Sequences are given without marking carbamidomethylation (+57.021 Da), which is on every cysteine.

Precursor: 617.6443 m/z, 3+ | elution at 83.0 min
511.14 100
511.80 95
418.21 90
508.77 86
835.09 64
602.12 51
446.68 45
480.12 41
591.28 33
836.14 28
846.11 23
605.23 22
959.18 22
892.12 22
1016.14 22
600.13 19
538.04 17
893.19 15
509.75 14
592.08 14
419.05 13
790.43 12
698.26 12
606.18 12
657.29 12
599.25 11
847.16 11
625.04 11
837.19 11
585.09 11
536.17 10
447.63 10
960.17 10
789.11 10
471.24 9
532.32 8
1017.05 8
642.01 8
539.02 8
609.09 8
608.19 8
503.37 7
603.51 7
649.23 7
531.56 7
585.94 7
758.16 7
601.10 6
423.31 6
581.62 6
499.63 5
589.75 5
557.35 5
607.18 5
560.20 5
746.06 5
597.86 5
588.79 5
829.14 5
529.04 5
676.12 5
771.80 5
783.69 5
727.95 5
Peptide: NGVEEIFGLGPLSDFEK
Probability correct: 99%
Also possible: n/a
Elemental formula: C84H127N19O28 | Mass error: +0.7 ppm | Matched intensity: 50% | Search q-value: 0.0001 | Measured neutral mass: 1849.911 Da | Order taken from the database: N1-E5, P11-L12, D14-K17
Peaks accounted for: 538.04 = y4+ | 625.04 = y5+ | 835.09 = y7+ | 418.21 = y7++ | 892.12 = y8+ | 446.68 = y8++ | 531.56 = y10++ | 605.23 = y11++ | 529.04 = b5+ | 642.01 = b6+ | 789.11 = b7+ | 846.11 = b8+ | 959.18 = b9+ | 480.12 = b9++ | 1016.14 = b10+ | 508.77 = b10++ | 657.29 = b13++ | 539.02 = y4+ isotope | 836.14 = y7+ isotope | 847.16 = b8+ isotope | 893.19 = y8+ isotope | 960.17 = b9+ isotope | 1017.05 = b10+ isotope

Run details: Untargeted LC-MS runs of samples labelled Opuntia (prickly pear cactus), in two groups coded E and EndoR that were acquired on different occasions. Protease for the digest: trypsin. Fragmentation used: CID. Fragment tolerance: 0.5 m/z.